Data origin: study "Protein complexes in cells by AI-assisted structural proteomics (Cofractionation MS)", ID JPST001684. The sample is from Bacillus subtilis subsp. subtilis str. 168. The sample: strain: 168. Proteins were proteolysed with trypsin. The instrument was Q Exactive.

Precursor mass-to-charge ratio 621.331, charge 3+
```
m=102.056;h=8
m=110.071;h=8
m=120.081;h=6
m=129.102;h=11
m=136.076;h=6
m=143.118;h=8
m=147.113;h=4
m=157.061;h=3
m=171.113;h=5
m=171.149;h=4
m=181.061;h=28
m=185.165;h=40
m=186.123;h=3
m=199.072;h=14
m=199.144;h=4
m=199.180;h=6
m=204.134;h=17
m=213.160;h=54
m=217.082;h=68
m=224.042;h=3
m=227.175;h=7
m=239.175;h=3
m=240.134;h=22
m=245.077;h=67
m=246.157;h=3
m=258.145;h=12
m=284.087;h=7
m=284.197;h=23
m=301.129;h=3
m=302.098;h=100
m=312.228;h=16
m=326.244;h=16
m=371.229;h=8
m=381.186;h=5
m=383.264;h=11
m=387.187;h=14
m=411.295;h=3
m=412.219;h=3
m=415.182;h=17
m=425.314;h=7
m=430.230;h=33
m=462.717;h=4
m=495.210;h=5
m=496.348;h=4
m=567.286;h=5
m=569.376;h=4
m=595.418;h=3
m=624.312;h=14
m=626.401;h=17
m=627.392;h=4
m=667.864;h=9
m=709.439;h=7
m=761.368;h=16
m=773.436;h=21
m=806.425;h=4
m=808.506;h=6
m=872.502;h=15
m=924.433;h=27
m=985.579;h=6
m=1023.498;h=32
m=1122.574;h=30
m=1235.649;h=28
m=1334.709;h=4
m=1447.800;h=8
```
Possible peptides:
  DEGLIVLVVYHGHPEGK (prob. 0.99)
Elemental formula: C85H132N22O25
Intensity explained: 80%
Bonds covered: 14 of 16
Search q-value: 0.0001
Measured neutral mass: 1860.971 Da
Stretches of unproven order: D1-E2, P14-E15
Marked peaks:
m/z 102.056: Imm-E
m/z 110.071: Imm-H
m/z 129.102: y1-H2O
m/z 136.076: Imm-Y
m/z 143.118: internal GL-CO
m/z 147.113: y1
m/z 171.113: internal GL
m/z 171.149: internal VV-CO
m/z 185.165: internal IV-CO
m/z 186.123: y2-H2O
m/z 199.144: internal VV
m/z 199.180: internal LI-CO
m/z 204.134: y2
m/z 213.160: internal IV
m/z 217.082: a2
m/z 227.175: internal LI
m/z 245.077: b2
m/z 284.087: b3-H2O
m/z 284.197: internal GLI
m/z 301.129: internal YH
m/z 302.098: b3
m/z 312.228: internal VLV
m/z 326.244: internal LIV
m/z 381.186: y7 2+
m/z 383.264: internal GLIV
m/z 387.187: a4
m/z 411.295: internal VLVV
m/z 412.219: y4-H2O
m/z 415.182: b4
m/z 425.314: internal IVLV
m/z 430.230: y4
m/z 462.717: y8 2+
m/z 495.210: internal YHGH
m/z 567.286: y5
m/z 624.312: y6
m/z 667.864: y12 2+
m/z 761.368: y7
m/z 924.433: y8
m/z 1023.498: y9
m/z 1122.574: y10
m/z 1235.649: y11
m/z 1334.709: y12
m/z 1447.800: y13